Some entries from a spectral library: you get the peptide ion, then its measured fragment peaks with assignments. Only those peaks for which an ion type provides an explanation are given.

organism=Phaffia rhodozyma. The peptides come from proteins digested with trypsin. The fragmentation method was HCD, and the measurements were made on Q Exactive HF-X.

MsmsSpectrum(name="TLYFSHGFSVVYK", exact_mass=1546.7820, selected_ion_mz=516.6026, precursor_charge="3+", peak_list=[(110.071,8,"immonium H"),(120.081,13,"immonium F"),(129.102,15,"y1-H2O"),(130.086,8,"y1-NH3"),(136.076,31,"immonium Y"),(147.113,15,"y1"),(187.144,100,"a2"),(197.103,3,"internal-SH-CO"),(215.139,13,"b2"),(225.098,4,"internal-SH"),(283.144,14,"internal-YF-CO"),(292.165,3,"y2-H2O"),(310.176,20,"y2"),(311.139,3,"internal-YF"),(409.244,3,"y3"),(468.751,13,"y8++"),(512.265,9,"y9++"),(585.801,7,"y10++"),(595.344,3,"y5"),(667.331,10,"y11++"),(742.410,3,"y6"),(799.435,12,"y7"),(936.490,4,"y8"),(1023.523,7,"y9")])
Probability correct: 99%

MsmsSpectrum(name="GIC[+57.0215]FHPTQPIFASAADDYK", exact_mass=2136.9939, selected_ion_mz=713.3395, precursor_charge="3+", peak_list=[(110.072,28,"immonium H"),(120.081,69,"immonium F"),(129.102,20,"y1-H2O"),(133.043,10,"immonium C(cam)"),(136.076,16,"immonium Y"),(143.118,49,"a2"),(147.113,16,"y1"),(171.113,22,"b2"),(183.149,83,"internal-PI-CO"),(191.118,11,"internal-FA-CO"),(211.144,30,"internal-PI"),(219.113,10,"internal-FA"),(310.176,48,"y2"),(327.166,8,"internal-PTQ"),(331.143,8,"b3"),(425.202,15,"y3"),(445.166,13,"internal-C[+57.0215]FH"),(471.220,13,"b8++"),(510.740,15,"b9-H2O++"),(519.744,23,"b9++"),(540.230,17,"y4"),(587.276,12,"a5"),(611.266,27,"y5"),(615.269,25,"b5"),(682.302,21,"y6"),(769.336,56,"y7"),(840.373,47,"y8"),(923.418,19,"b8-H2O"),(941.429,75,"b8"),(987.442,100,"y9"),(1151.566,21,"b10"),(1197.571,12,"y11")])
Probability correct: 99%

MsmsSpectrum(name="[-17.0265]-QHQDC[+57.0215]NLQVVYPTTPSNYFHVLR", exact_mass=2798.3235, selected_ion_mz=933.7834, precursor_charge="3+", peak_list=[(136.076,59,"immonium Y"),(171.113,7,"internal-PT-CO"),(175.119,11,"y1"),(181.097,17,"internal-PT-H2O"),(185.092,7,"internal-PS"),(199.108,12,"internal-PT"),(228.134,13,"internal-NL"),(249.098,8,"b2"),(282.145,28,"internal-PTT-H2O"),(300.155,6,"internal-PTT"),(370.244,7,"y3-NH3"),(377.155,7,"b3"),(387.272,8,"y3"),(440.174,44,"b7++"),(492.184,9,"b4"),(495.691,14,"b8-NH3++"),(504.203,33,"b8++"),(524.327,8,"y4"),(553.738,38,"b9++"),(566.799,32,"y9++"),(603.274,8,"b10++"),(608.319,9,"y10-H2O++"),(617.321,15,"y10++"),(652.214,9,"b5"),(671.400,10,"y5"),(716.372,39,"y12++"),(766.257,39,"b6"),(797.903,20,"y13++"),(798.407,24,"y13++ isotope"),(834.456,6,"y6"),(879.341,46,"b7"),(1007.399,82,"b8"),(1035.539,8,"y8"),(1106.467,73,"b9"),(1132.590,100,"y9"),(1188.514,7,"b10-NH3"),(1205.536,49,"b10"),(1233.640,15,"y10"),(1334.686,19,"y11"),(1368.602,16,"b11"),(1414.716,7,"y12-NH3"),(1431.738,90,"y12"),(1594.798,21,"y13")])
Probability correct: 99%

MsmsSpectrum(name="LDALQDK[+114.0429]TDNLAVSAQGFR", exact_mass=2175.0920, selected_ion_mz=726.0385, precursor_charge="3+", peak_list=[(120.081,8,"immonium F"),(143.118,5,"internal-AV-CO"),(157.134,6,"internal-AL-CO"),(159.076,3,"internal-SA"),(159.113,4,"internal-VS-CO"),(171.113,3,"internal-AV"),(175.119,10,"y1"),(185.128,7,"internal-AL"),(187.071,5,"internal-DA"),(187.108,5,"internal-VS"),(200.139,3,"internal-NL-CO"),(201.123,10,"a2"),(228.134,4,"internal-NL"),(229.118,42,"b2"),(230.077,4,"internal-DN"),(242.150,5,"internal-LQ"),(244.093,4,"internal-QD"),(272.160,4,"a3"),(300.155,56,"b3"),(358.173,3,"internal-DK[+114.0429]"),(379.209,14,"y3"),(385.244,12,"a4"),(413.238,9,"b4"),(428.215,4,"internal-DALQ"),(444.208,3,"internal-TDNL"),(507.267,17,"y4"),(541.297,5,"b5"),(578.304,23,"y5"),(606.286,3,"b10-NH3++"),(614.795,3,"b10++"),(656.325,3,"b6"),(665.336,100,"y6"),(671.336,3,"b11++"),(746.395,3,"y7-H2O"),(764.404,87,"y7"),(818.413,3,"y14++"),(835.442,74,"y8"),(873.424,4,"y15-H2O++"),(948.525,7,"y9"),(1062.572,6,"y10"),(1114.544,4,"b9"),(1211.553,3,"b10-NH3"),(1228.577,4,"b10"),(1278.644,5,"y12")])
Probability correct: 99%